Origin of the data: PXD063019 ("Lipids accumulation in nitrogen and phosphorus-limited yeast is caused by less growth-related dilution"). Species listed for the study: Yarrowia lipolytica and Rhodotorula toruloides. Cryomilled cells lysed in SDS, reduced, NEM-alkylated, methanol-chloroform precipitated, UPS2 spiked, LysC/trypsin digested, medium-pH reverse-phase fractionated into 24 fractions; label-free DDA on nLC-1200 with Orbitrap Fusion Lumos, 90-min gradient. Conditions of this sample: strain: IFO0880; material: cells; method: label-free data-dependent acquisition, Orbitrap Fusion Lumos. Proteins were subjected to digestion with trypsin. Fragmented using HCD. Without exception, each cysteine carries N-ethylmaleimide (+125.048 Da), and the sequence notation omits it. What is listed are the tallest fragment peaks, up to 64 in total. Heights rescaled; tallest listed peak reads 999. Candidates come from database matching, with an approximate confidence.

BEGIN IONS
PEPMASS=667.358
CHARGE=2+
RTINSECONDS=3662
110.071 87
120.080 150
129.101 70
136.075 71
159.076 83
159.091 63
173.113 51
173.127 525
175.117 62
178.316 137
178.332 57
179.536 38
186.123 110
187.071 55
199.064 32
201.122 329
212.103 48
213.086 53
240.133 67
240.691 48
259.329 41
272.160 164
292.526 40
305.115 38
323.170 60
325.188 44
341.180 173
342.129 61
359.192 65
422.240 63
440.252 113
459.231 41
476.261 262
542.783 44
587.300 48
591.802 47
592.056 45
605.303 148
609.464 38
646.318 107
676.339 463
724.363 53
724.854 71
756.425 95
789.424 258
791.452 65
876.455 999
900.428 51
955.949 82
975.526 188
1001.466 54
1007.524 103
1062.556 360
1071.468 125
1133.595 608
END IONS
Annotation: 175.117 is y1, 476.261 is y4, 605.303 is y5, 676.339 is y6, 789.424 is y7, 876.455 is y8, 975.526 is y9, 1062.556 is y10, 1133.595 is y11, 201.122 is b2, 272.160 is b3, 359.192 is b4, 459.231 is y4-NH3, 341.180 is b4-H2O, 440.252 is b5-H2O, 173.127 is a2, 159.076 is AS internal, 120.080 is F immonium
Call: TVASVSIAEPFGR - 0.99
Chemical formula: C59H96N16O19; Calculated mass: 1332.7038 Da; Observed mass: 1332.701 Da; Order not fixed by the main ion series: T1-V2, P10-G12